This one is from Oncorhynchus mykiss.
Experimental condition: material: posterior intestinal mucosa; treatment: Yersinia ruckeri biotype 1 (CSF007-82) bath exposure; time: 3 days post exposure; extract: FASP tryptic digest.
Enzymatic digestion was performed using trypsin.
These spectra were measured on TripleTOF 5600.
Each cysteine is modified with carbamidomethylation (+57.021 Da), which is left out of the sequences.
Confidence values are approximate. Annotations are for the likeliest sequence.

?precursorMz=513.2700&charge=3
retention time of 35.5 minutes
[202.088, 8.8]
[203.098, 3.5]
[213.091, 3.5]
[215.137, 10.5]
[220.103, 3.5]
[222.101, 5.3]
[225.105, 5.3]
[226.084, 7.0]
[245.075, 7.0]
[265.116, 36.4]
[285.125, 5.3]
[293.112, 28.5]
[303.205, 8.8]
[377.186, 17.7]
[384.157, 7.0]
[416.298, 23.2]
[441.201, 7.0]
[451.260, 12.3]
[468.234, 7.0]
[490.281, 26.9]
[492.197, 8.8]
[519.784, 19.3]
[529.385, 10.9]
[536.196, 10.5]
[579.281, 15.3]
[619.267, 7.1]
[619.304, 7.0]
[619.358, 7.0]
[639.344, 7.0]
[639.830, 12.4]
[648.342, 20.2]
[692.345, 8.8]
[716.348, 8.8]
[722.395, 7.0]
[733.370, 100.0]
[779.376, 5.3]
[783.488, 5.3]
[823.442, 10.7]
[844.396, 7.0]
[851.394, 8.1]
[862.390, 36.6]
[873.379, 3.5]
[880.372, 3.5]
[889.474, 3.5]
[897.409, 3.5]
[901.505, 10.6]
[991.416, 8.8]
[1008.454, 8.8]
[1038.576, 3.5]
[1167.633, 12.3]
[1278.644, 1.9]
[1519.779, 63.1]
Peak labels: 416.30: y3, 529.39: y4, 901.51: y8, 451.26: y8(2+), 1038.58: y9, 519.78: y9(2+), 1167.63: y10, 648.34: y11(2+), 880.37: b8, 1278.64: y11-NH3, 639.34: y11-H2O(2+), 639.83: y11-NH3(2+), 991.42: b9-H2O, 215.14: a2
Peptide candidates:
1. ELQEHGADELLKR - high, 99%
Formula: C65H108N20O23; Calculated mass: 1536.7896 Da; Matched intensity: 23%; Measured neutral mass: 1536.788 Da; Order taken from the database: E1-L2, G6-D8, L11-R13